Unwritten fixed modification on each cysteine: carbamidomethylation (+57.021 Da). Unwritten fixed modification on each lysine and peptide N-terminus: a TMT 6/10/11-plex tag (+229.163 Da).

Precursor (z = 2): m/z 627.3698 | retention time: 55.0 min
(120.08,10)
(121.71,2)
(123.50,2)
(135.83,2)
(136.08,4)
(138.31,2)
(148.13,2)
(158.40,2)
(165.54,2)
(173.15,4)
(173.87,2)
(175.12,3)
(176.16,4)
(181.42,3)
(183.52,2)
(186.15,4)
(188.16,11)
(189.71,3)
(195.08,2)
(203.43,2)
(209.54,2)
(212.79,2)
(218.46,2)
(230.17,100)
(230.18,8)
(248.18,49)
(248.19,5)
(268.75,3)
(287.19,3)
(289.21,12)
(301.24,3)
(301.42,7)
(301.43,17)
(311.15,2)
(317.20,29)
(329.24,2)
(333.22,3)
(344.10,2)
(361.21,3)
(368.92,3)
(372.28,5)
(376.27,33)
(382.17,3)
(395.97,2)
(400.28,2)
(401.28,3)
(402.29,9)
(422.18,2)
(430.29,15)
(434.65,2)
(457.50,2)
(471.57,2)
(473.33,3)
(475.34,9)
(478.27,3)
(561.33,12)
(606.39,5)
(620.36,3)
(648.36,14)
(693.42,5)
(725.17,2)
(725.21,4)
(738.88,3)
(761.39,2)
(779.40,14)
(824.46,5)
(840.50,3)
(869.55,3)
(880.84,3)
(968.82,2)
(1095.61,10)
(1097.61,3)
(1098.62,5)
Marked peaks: 376.27 = y1; 475.34 = y2; 606.39 = y3; 693.42 = y4; 824.46 = y5; 317.20 = b1; 430.29 = b2; 561.33 = b3; 648.36 = b4; 779.40 = b5; 761.39 = b5-H2O; 289.21 = a1; 402.29 = a2; 620.36 = a4; 230.17 = intact tag
Best hit: SIMSMVK (prob. 90%)
Chemical formula: C49[13C]8H102N10[15N]2O14S2; Theoretical neutral mass: 1252.7289 Da; Precursor mass error: -3.1 ppm; Matched intensity: 51%; Bonds covered: 6 of 6; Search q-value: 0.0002; Organism: Mus musculus; Observed mass: 1252.725 Da; Residues whose order the peaks leave open: none

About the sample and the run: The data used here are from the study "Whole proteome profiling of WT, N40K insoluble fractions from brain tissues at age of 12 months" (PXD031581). Material from Mus musculus was analysed. Experimental condition: run type: fraction series; material: hippocampus; time: 12 months of age; extract: RIPA-insoluble fraction (8 M urea, 2% SDS); tmt mix: wild type and N40K transgenic; fraction: 36. Digest: trypsin. Acquired on Q Exactive HF with HCD.